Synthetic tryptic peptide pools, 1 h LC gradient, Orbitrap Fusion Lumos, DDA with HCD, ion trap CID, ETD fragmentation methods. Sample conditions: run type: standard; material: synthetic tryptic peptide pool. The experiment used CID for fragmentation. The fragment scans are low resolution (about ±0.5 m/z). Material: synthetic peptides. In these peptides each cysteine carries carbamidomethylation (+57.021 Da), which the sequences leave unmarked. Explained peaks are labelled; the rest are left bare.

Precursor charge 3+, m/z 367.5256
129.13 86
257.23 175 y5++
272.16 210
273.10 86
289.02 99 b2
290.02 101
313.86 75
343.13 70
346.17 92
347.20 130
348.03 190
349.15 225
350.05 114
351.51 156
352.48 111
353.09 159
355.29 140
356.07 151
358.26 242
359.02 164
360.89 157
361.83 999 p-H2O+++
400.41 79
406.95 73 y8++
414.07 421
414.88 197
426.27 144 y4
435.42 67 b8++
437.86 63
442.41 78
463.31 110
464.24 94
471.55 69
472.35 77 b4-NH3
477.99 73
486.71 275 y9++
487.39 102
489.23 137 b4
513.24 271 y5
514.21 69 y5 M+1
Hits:
  KCSLVSGHGR, probability 0.99
Share of listed intensity explained: 38% | Observed mass: 1099.555 Da | Order taken from the database: S3-L4, G7-H8, G9-R10